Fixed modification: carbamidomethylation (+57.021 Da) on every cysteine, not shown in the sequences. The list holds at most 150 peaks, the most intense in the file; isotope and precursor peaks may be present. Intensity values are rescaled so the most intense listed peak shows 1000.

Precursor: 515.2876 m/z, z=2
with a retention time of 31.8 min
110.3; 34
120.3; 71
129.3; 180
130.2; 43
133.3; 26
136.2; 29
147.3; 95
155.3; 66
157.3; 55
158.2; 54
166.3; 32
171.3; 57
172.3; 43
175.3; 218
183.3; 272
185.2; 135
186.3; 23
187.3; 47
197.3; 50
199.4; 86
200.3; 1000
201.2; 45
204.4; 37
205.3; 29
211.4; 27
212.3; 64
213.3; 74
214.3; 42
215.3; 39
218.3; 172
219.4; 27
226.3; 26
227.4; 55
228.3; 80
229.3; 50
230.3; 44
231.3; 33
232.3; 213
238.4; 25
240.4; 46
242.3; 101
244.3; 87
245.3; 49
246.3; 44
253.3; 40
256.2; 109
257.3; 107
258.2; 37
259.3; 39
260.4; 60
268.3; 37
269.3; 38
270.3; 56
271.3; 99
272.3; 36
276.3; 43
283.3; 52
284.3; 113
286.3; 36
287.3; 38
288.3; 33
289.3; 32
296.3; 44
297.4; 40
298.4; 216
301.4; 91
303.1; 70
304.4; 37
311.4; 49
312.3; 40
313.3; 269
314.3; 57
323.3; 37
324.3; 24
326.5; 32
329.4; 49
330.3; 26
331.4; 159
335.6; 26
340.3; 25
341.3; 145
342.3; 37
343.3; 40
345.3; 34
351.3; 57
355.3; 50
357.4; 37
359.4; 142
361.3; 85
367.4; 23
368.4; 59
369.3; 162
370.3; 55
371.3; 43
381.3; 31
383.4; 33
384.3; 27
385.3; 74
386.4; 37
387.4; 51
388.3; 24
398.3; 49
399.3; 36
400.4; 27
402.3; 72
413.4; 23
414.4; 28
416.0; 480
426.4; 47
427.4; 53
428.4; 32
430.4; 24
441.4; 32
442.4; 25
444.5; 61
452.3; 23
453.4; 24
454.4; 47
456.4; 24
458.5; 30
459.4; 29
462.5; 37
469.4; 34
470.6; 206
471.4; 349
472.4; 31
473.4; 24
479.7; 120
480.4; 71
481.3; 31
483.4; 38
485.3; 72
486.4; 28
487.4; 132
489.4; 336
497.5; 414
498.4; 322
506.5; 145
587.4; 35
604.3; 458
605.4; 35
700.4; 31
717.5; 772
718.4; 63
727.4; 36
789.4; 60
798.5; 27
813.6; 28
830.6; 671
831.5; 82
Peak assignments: y1 175.3, b2-17 183.3, b2 200.3, y2 232.3, b3-17 296.3, b3 313.3, y6(2+) 359.4, y3 361.3, y7(2+) 416.0, b4 426.4, y4 489.4, parent-18(2+) 506.5, y5 604.3, y5 M+1 605.4, y6 717.5, y6 M+1 718.4, b7 798.5, y7 830.6, y7 M+1 831.5
Top hit: AQILDKEGR 99%
Monoisotopic mass: 1028.5615 Da; Error: -0.8 ppm; Matched intensity: 40%; Bond coverage: 7 of 8; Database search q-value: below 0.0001; Neutral mass: 1028.561 Da; Residues whose order the peaks leave open: A1-Q2

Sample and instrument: Source organism: Salmonella phage SPN3US. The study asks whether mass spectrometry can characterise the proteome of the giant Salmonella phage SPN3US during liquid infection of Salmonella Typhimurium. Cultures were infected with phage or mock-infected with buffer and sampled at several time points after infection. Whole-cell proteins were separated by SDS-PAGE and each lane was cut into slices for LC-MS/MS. Experimental condition: material: cells; medium: M9CA medium with glucose. The peptides result from digestion with trypsin. Note that the instrument was Orbitrap Fusion Lumos. Fragment m/z values are accurate only to about 0.5.